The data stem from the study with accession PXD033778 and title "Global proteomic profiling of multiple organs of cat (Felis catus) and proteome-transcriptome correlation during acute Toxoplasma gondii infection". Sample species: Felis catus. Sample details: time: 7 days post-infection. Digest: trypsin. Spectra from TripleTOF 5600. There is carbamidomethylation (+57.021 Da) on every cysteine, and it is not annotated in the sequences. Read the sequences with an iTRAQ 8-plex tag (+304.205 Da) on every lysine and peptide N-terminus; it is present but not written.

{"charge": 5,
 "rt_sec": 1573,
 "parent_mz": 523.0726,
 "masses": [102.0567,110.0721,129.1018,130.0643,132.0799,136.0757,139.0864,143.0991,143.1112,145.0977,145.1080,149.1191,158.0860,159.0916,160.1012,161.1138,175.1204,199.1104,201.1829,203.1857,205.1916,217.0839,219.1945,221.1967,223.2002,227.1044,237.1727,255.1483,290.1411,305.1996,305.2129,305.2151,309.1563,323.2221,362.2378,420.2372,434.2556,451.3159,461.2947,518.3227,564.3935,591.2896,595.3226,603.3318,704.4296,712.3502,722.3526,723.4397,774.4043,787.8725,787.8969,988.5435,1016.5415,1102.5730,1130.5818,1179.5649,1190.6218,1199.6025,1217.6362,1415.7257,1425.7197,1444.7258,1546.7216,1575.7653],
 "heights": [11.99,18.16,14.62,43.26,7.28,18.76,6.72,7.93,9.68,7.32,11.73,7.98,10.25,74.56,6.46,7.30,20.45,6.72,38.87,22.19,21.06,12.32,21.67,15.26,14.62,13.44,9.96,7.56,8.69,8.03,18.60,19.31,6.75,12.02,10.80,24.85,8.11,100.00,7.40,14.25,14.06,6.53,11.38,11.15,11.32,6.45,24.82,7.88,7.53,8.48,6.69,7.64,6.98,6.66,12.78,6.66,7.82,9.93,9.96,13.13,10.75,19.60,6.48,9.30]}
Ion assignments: 451.3159 = y1+ | 564.3935 = y2+ | 420.2372 = b1+ | 1016.5415 = b7+ | 1130.5818 = b8+ | 1217.6362 = b9+ | 722.3526 = b11++ | 787.8725 = b12++ | 774.4043 = b4-NH3+ | 1199.6025 = b9-H2O+ | 1425.7197 = b11-H2O+ | 988.5435 = a7+ | 159.0916 = immonium W | 305.2129 = tag ion
Call: DNTRPGANSPEMWSEAIK (good, 90%)
Modified residues: only the fixed ones
Elemental formula: C98[13C]14H179N31[15N]2O36S
Intensity explained: 35%
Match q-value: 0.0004
Taxon: Felis catus
Measured neutral mass: 2610.327 Da
Residues the ladder does not order: N2-A7, P10-E11, W13-A16